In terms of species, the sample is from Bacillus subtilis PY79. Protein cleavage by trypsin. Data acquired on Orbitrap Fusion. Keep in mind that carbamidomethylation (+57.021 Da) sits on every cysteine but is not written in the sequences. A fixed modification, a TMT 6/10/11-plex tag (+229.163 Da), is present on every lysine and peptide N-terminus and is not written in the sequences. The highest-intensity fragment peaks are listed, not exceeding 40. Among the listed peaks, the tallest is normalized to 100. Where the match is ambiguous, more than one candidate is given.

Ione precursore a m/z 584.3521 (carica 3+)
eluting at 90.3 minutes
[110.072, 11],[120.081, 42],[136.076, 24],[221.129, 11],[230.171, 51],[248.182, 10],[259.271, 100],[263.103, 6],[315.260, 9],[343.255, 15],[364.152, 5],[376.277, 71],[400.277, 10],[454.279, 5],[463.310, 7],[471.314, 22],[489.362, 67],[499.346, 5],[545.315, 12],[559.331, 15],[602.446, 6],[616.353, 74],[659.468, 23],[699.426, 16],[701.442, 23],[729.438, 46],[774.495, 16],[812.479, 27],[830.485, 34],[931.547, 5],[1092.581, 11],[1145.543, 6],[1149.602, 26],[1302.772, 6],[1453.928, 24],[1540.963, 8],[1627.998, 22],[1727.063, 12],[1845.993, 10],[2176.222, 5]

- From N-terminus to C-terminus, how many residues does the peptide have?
  12 residues long.

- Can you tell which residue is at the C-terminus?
  Residue: lysine (K).

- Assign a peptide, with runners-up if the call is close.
  LSEGITFN(deam)GLLK [very strong]

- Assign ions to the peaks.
  616.353 = b_4, 376.277 = y_1, 489.362 = y_2, 230.171 = intact tag, 729.438 = b_5, 120.081 = immonium F, 830.485 = b_6, 812.479 = b_6-H2O, 1149.602 = b_9, 659.468 = y_4, 701.442 = a_5, 774.495 = y_5, 559.331 = b_3, 343.255 = b_1, 1092.581 = b_8, 315.260 = a_1, 263.103 = internal FN(deam), 602.446 = y_3, 364.152 = internal TFN(deam)

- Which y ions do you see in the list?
  y1, y2, y3, y4 and y5.

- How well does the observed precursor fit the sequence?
  +3.6 ppm, based on a calculated m/z of 584.3500.